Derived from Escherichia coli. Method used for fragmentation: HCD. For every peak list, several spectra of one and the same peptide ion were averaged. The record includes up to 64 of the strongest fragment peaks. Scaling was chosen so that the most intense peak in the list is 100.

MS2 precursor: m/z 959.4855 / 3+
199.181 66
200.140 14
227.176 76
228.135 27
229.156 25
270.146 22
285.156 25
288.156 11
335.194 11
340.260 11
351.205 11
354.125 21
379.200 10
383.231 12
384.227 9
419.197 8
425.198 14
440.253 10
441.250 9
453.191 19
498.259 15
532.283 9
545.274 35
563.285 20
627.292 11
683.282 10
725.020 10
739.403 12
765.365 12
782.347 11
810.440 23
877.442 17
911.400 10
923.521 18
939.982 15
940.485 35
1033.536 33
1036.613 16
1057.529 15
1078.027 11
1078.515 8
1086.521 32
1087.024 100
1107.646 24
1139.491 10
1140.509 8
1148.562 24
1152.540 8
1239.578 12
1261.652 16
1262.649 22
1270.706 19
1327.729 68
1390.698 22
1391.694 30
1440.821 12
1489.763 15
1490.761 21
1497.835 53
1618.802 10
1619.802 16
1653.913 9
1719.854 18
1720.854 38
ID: ILLSSMP(me2)GC(cam)AVTEVEIDGVLHEYSTK
Estimated confidence: high, 99%
Next best: nothing close
Mods: dimethylation on P7 and carbamidomethylation on C9 | Molecular formula: C126H206N30O42S2 | Monoisotopic mass: 2875.4347 Da | Species: Escherichia coli | Residues whose order the peaks leave open: S4-V11, G18-V19, L20-E22, S24-K26
Peaks accounted for:
199.181 66 a2
200.140 14 ?
227.176 76 b2
228.135 27 ?
229.156 25 ?
270.146 22 internal LSS-H2O
285.156 25 ?
288.156 11 internal LSS
335.194 11 y3
340.260 11 b3
351.205 11 ?
354.125 21 ?
379.200 10 ?
383.231 12 ?
384.227 9 ?
419.197 8 internal LSSM
425.198 14 ?
440.253 10 ?
441.250 9 ?
453.191 19 ?
498.259 15 y4
532.283 9 ?
545.274 35 ?
563.285 20 ?
627.292 11 ?
683.282 10 ?
725.020 10 ?
739.403 12 ?
765.365 12 ?
782.347 11 ?
810.440 23 ?
877.442 17 y7
911.400 10 ?
923.521 18 ?
939.982 15 ?
940.485 35 ?
1033.536 33 y9
1036.613 16 ?
1057.529 15 ?
1078.027 11 ?
1078.515 8 ?
1086.521 32 ?
1087.024 100 ?
1107.646 24 ?
1139.491 10 ?
1140.509 8 ?
1148.562 24 y10
1152.540 8 ?
1239.578 12 ?
1261.652 16 y11
1262.649 22 y11 iso1
1270.706 19 ?
1327.729 68 ?
1390.698 22 y12
1391.694 30 y12 iso1
1440.821 12 ?
1489.763 15 y13
1490.761 21 y13 iso1
1497.835 53 ?
1618.802 10 y14
1619.802 16 y14 iso1
1653.913 9 ?
1719.854 18 y15
1720.854 38 ?